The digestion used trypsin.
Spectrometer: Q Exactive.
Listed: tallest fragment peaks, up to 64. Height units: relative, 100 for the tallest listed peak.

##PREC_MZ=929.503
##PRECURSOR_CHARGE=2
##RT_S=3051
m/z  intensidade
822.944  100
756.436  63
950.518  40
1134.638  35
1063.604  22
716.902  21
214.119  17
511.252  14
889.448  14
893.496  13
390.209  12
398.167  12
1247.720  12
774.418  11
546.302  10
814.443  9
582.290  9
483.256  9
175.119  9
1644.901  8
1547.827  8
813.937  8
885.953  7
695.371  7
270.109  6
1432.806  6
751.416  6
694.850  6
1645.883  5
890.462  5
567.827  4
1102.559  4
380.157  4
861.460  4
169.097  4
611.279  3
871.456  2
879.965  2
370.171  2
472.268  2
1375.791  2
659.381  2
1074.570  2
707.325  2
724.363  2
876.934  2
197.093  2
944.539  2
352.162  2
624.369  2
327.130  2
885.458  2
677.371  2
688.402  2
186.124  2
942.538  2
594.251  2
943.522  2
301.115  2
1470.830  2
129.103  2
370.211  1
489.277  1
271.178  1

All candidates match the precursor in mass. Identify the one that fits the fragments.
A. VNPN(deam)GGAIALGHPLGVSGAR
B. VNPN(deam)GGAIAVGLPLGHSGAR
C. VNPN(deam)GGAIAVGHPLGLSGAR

A: VNPN(deam)GGAIALGHPLGVSGAR. How many b and y ions match? 26 for A, 19 for B and 19 for C.

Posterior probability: 99%
Labelled peaks:
ion	m/z
y_1	175.119
y_4	390.209
y_5	489.277
y_6	546.302
y_7	659.381
y_8	756.436
y_9	893.496
y_10	950.518
y_11	1063.604
y_12	1134.638
y_12(2+)	567.827
y_13	1247.720
y_13(2+)	624.369
y_15	1375.791
y_15(2+)	688.402
y_16	1432.806
y_16(2+)	716.902
y_17	1547.827
y_17(2+)	774.418
y_18	1644.901
y_18(2+)	822.944
y_19(2+)	879.965
b_2	214.119
b_7	611.279
b_8	724.363
b_12	1102.559
y_18-H2O(2+)	813.937
y_19-NH3(2+)	871.456
b_2-NH3	197.093
b_7-NH3	594.251
b_10-H2O	890.462
a_2	186.124
a_12	1074.570
int. PN(deam)G	270.109
int. N(deam)GGA	301.115
int. NPN(deam)	327.130
int. PN(deam)GGA	398.167
int. PN(deam)GGAI	511.252
y_18-H2O(2+) iso1	814.443